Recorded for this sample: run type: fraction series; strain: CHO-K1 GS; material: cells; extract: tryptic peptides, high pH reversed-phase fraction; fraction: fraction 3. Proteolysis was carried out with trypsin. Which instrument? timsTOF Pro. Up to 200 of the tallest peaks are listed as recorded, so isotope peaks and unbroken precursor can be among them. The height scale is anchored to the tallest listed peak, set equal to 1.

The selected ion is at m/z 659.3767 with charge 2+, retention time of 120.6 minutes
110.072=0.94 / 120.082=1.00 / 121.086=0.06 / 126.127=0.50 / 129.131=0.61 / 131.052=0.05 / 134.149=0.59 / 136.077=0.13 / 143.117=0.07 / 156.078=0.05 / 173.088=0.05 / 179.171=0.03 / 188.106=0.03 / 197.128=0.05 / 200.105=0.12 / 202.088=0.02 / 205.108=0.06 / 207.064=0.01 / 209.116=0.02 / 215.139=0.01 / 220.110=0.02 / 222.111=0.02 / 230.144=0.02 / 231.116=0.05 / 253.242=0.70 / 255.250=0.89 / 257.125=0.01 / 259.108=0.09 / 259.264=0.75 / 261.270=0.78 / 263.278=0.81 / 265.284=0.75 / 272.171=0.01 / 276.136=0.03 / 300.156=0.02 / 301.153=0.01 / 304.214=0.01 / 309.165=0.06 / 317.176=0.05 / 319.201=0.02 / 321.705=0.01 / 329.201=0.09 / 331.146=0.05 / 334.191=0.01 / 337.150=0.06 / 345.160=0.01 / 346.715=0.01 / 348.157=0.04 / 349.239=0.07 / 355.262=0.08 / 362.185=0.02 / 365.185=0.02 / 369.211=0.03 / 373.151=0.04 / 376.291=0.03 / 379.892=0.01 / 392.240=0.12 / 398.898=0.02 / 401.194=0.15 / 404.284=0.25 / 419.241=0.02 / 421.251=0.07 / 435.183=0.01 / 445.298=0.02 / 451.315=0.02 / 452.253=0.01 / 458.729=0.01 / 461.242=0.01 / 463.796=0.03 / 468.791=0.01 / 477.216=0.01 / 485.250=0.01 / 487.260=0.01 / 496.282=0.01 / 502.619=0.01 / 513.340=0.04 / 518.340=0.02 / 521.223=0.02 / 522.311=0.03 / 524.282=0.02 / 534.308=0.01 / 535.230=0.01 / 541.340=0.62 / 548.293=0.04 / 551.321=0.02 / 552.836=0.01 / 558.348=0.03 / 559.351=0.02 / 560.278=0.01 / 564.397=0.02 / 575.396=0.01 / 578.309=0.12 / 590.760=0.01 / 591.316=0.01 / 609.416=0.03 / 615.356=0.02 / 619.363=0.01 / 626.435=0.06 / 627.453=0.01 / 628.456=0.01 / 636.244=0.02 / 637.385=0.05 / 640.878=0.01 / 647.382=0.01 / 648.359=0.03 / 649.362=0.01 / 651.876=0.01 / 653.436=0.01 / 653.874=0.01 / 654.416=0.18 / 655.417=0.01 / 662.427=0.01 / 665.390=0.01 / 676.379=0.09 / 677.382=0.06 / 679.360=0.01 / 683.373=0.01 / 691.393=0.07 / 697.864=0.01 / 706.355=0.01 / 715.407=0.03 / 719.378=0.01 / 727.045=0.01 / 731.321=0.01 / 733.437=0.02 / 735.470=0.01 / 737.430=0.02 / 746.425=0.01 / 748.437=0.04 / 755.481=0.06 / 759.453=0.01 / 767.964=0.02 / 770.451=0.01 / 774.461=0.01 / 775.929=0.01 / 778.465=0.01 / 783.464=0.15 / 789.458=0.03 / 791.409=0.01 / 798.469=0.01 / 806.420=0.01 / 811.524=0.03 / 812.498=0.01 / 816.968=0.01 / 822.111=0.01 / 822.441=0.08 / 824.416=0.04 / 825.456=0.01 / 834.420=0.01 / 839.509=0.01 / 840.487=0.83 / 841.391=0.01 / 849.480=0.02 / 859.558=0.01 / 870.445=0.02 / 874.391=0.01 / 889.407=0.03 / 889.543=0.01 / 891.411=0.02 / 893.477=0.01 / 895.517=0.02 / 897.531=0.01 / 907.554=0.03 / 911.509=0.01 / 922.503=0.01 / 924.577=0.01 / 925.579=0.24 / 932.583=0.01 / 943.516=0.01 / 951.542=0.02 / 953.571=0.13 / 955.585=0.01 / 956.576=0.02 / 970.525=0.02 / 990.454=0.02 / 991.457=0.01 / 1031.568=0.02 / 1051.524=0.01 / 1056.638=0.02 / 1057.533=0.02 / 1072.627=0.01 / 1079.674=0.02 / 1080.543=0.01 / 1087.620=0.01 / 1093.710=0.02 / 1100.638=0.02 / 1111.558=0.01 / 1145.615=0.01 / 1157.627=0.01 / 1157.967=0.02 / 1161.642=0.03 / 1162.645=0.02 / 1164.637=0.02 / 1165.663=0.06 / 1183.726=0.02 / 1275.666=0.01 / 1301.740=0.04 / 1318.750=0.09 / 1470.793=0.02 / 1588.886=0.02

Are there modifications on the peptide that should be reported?
Yes, this peptide carries a TMTpro tag on the N-terminus.

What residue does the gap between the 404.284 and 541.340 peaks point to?
The residue mass of histidine (H) is 137.059, which matches the gap of 137.056.

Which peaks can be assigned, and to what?
110.072 = imm. H; 120.082 = imm. F; 121.086 = imm. F isotope; 126.127 = reporter; 129.131 = reporter; 134.149 = reporter; 300.156 = int(LEG); 348.157 = y3-NH3; 365.185 = y3; 376.291 = a1; 392.240 = b4++; 404.284 = b1; 461.242 = y4-NH3; 513.340 = a2; 541.340 = b2; 626.435 = a3; 654.416 = b3; 655.417 = b3 isotope; 783.464 = b4; 812.498 = a5; 840.487 = b5; 925.579 = a6; 953.571 = b6; 1100.638 = b7

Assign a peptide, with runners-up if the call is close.
[TMTpro]-VHLEGIFQA (confidence 98%)

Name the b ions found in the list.
b1, b2, b3, b4, b5, b6 and b7.

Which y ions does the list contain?
y3.

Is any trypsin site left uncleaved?
Zero missed sites.

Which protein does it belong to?
Glycylpeptide N-tetradecanoyltransferase (Nmt1, A0A8C2MNF6), residues 270 to 278 (other genes whose proteins hold it: 2).